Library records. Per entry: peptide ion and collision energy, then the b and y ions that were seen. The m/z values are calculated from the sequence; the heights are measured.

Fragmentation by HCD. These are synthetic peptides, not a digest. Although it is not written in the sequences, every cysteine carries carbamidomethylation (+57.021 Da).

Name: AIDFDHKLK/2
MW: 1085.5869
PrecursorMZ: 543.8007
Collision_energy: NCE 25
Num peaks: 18
147.113 12 y1
185.128 32 b2
260.197 8 y2
300.155 21 b3
388.292 5 y3
394.227 9 y6²⁺
447.224 1 b4
451.740 52 y7²⁺
470.748 4 b8²⁺
508.282 23 y8²⁺
525.351 23 y4
562.251 7 b5
640.378 15 y5
699.310 4 b6
787.446 24 y6
827.405 10 b7
902.473 100 y7
940.489 15 b8

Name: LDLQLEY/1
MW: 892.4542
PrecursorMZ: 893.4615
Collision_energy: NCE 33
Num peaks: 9
182.081 6 y1
229.118 76 b2
311.124 5 y2
342.202 80 b3
424.208 4 y3
470.261 100 b4
552.266 4 y4
583.345 28 b5
712.388 5 b6

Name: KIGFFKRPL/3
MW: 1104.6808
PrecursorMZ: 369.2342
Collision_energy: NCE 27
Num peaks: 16
229.155 7 y2
242.186 2 b2
257.179 2 y4²⁺
299.208 1 b3
330.713 11 y5²⁺
385.256 21 y3
404.247 15 y6²⁺
432.758 70 y7²⁺
439.274 1 b7²⁺
446.276 3 b4
489.300 100 y8²⁺
513.351 32 y4
593.345 1 b5
660.419 19 y5
807.488 5 y6
864.509 9 y7